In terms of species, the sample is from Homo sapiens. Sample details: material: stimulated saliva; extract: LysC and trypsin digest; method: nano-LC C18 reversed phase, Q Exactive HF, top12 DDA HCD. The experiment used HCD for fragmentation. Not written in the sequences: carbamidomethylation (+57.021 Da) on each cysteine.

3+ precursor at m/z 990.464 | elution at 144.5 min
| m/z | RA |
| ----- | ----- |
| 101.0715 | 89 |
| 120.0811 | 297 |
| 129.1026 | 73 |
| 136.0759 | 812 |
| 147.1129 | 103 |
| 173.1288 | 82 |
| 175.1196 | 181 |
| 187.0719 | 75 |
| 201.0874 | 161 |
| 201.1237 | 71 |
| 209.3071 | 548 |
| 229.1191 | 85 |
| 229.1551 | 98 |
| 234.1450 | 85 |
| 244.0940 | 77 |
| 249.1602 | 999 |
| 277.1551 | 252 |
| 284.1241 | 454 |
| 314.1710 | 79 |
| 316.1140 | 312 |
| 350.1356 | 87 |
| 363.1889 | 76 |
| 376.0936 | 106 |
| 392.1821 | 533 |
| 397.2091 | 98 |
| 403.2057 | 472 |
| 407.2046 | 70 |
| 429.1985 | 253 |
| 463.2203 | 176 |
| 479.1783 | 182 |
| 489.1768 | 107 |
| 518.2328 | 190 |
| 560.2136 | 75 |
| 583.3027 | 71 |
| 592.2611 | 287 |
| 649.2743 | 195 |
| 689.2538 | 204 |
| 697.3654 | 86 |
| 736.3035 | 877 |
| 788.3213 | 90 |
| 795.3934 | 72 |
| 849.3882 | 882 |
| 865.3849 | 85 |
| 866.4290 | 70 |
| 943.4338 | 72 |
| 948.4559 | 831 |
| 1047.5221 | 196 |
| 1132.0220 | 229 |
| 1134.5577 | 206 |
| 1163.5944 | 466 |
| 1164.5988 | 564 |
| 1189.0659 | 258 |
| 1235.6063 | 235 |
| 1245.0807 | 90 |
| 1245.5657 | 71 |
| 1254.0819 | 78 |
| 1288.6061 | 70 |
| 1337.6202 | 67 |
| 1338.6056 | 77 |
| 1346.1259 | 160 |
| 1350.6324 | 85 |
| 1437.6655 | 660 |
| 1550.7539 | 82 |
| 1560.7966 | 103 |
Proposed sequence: LYDAELSQM(+15.99)QSHISDTSVVLSMDNNR [near certain]
Formula: C122H197N35O47S2 | Theoretical neutral mass: 2968.3543 Da | Explained intensity: 67% | Bonds covered: 17 of 25 | Measured neutral mass: 2968.370 Da | Stretches of unproven order: L1-Y2, L6-H12
Labelled peaks: y1 175.1196; y3 403.2057; y4 518.2328; y5 649.2743; y6 736.3035; y7 849.3882; y8 948.4559; y9 1047.5221; y10 1134.5577; y11 1235.6063; y12 1350.6324; y13 1437.6655; y14 1550.7539; y22²⁺ 1254.0819; b2 277.1551; b3 392.1821; b4 463.2203; b5 592.2611; y17-NH3²⁺ 943.4338; y22-H2O²⁺ 1245.0807; y22-NH3²⁺ 1245.5657; y24-NH3²⁺ 1338.6056; a2 249.1602; int LS-CO 173.1288; int DA 187.0719; int AE 201.0874; int LS 201.1237; int AEL 314.1710; int DAE 316.1140; int YDA 350.1356; int DAEL 429.1985; int YDAE 479.1783; immonium Q 101.0715; immonium Y 136.0759